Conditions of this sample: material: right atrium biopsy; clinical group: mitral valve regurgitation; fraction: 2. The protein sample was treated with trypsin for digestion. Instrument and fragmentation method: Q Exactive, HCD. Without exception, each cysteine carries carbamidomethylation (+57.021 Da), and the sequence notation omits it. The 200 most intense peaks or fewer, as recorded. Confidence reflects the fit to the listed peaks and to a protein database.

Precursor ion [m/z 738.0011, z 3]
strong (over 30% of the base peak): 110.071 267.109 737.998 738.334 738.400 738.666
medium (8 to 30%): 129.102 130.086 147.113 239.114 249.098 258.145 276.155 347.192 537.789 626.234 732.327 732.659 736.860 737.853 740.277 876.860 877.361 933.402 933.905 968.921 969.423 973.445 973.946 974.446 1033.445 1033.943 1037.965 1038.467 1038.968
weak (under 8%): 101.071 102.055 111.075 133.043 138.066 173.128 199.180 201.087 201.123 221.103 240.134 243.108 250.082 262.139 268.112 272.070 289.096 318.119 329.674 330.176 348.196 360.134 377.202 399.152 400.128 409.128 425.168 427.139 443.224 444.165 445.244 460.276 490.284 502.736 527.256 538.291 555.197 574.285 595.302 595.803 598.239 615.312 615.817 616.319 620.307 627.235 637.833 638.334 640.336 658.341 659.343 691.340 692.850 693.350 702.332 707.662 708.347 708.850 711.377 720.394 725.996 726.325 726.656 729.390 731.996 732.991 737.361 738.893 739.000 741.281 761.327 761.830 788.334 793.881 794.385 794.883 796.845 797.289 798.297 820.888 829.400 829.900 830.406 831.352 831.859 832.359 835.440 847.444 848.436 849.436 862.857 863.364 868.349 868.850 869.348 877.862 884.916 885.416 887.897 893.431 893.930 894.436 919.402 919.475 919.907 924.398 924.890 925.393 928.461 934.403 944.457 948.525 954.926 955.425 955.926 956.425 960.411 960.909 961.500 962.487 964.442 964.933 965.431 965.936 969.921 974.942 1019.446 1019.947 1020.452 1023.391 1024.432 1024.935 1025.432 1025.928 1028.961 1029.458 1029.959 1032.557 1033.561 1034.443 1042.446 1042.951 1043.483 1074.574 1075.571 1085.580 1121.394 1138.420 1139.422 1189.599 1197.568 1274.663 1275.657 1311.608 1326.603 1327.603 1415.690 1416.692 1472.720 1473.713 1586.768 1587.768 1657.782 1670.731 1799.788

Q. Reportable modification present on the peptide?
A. None.

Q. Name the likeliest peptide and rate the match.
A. HECQANGPEDLNRACIAEK
Probability correct: 0.99
Next best: n/a

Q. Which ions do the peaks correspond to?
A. 738.334 parent+++ iso1; 737.998 parent+++; 738.666 parent+++ iso2; 110.071 imm. H; 267.109 b2; 973.946 y17++ iso1; 973.445 y17++; 147.113 y1; 129.102 y1-H2O; 876.860 b15++; 1037.965 y18++; 239.114 a2; 969.423 b17++ iso1; 968.921 b17++; 258.145 y2-H2O; 130.086 y1-NH3; 974.446 y17++ iso2; 1038.467 y18++ iso1; 732.659 parent-NH3+++ iso1; 1033.943 b18++ iso1; 877.361 b15++ iso1; 347.192 y3; 276.155 y2; 1033.445 b18++; 732.327 parent-NH3+++; 933.402 b16++; 249.098 b2-H2O; 537.789 y9++; 626.234 b5; 933.905 b16++ iso1; 1038.968 y18++ iso2; 740.277 b6; 1034.443 b18++ iso2; 829.400 y15++; 739.000 parent+++ iso3; 555.197 b4; 793.881 y14++; 829.900 y15++ iso1; 877.862 b15++ iso2; 731.996 parent-H2O+++; 964.933 y17-NH3++; 969.921 b17++ iso2; 794.385 y14++ iso1; 538.291 y9++ iso1; 965.431 y17-NH3++ iso1; 1029.458 y18-NH3++; 893.431 y16++; 732.991 parent-NH3+++ iso2; 1138.420 b10; 884.916 y16-NH3++; 399.152 b7++; 893.930 y16++ iso1; 708.347 y12++; 1074.574 y9; 595.302 y10++; 934.403 b16++ iso2; 289.096 internal-CQ; 427.139 b3; 1028.961 y18-H2O++; 1472.720 y13; 102.055 imm. E; 868.850 b15-NH3++ iso1; 868.349 b15-NH3++; 796.845 b14++; 268.112 b2 iso1; 243.108 internal-ANG; 620.307 y5; 1025.432 b18-NH3++ iso1; 960.909 b17-NH3++ iso1; 1024.935 b18-NH3++; 960.411 b17-NH3++; 830.406 y15++ iso2; 1415.690 y12; 460.276 y4; 1029.959 y18-NH3++ iso1; 1139.422 b10 iso1; 1189.599 y10; 409.128 b3-H2O; 885.416 y16-NH3++ iso1; 924.890 b16-NH3++; 133.043 imm. C(cam); 360.134 internal-CQA; 965.936 y17-NH3++ iso2; 964.442 y17-H2O++; 1075.571 y9 iso1; 1586.768 y14; 925.393 b16-NH3++ iso1; 794.883 y14++ iso2; 1473.713 y13 iso1; 691.340 y6; 741.281 b6 iso1; 101.071 imm. Q; 894.436 y16++ iso2; 708.850 y12++ iso1; 1023.391 b9; 1416.692 y12 iso1; 627.235 b5 iso1; 111.075 imm. H iso1; 1587.768 y14 iso1; 974.942 y17++ iso3; 595.803 y10++ iso1; 820.888 y15-NH3++; 1024.432 b18-H2O++; 944.457 y8-NH3; 869.348 b15-NH3++ iso2; 348.196 y3 iso1; 761.327 b13++; 761.830 b13++ iso1; 201.087 internal-AE; 847.444 y7; 598.239 a5; 1121.394 b10-NH3; 788.334 b14-NH3++; 1657.782 y15; 924.398 b16-H2O++; 1025.928 b18-NH3++ iso2
Likely co-fragmented peptide: TVNQLAHALHQDK (2+, m/z 737.89): 201.123 b2; 262.139 y2; 443.224 b4; 527.256 y4; 640.336 y5; 711.377 y6; 835.440 b8; 848.436 y7; 919.475 y8; 948.525 b9; 1032.557 y9; 1085.580 b10; 1274.663 y11